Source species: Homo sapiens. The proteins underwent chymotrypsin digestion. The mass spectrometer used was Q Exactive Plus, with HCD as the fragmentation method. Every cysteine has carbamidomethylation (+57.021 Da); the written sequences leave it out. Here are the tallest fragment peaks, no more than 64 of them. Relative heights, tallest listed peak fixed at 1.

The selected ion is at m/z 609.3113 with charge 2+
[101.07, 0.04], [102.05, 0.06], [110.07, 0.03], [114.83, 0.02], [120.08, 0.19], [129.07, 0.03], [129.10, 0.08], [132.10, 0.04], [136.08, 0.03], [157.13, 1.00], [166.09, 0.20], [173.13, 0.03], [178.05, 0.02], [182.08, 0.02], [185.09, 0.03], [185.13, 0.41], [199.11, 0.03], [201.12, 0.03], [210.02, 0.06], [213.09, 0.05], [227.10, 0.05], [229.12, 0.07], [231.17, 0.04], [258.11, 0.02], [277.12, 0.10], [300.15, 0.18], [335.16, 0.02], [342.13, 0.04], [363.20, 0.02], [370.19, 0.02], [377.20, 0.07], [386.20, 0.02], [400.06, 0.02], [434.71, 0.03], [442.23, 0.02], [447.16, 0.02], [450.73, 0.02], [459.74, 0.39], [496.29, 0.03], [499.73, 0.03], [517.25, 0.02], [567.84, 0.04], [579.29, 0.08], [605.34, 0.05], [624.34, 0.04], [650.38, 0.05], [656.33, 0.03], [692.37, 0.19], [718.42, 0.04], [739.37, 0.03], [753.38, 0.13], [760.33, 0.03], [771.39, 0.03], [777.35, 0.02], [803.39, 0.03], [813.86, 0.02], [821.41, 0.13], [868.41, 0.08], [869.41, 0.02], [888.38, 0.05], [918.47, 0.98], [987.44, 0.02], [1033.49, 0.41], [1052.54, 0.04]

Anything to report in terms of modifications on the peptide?
The answer is no.

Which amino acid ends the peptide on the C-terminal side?
That is phenylalanine (F).

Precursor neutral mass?
Take the m/z, subtract 1.00728, multiply what remains by 2, and you get 1216.608 Da.

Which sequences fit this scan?
#1 AIDPELRGAEF - confident, 99%

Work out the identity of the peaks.
y1 = 166.09 | y5 = 579.29 | y6 = 692.37 | y7 = 821.41 | y8 = 918.47 | y8++ = 459.74 | y9 = 1033.49 | y9++ = 517.25 | b2 = 185.13 | b3 = 300.15 | b10 = 1052.54 | y2-H2O = 277.12 | y8-H2O++ = 450.73 | a2 = 157.13 | int GA-CO = 101.07 | int GA = 129.07 | int DP-CO = 185.09 | int PE-CO = 199.11 | int ID-CO = 201.12 | int DP = 213.09 | int PE = 227.10 | int ID = 229.12 | int GAE = 258.11 | int DPE = 342.13 | int PELR = 496.29 | int PELRGA = 624.34 | F immonium = 120.08

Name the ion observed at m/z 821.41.
The signal at m/z 821.41 corresponds to y7, namely the last 7 residues (ELRGAEF), charge 1+.

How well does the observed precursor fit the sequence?
Calculated m/z: 609.3117; error: -0.6 ppm.

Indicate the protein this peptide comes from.
Hormone-sensitive lipase (LIPE, Q05469), residues 517 to 527.

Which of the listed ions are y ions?
y1, y5, y6, y7, y8 and y9.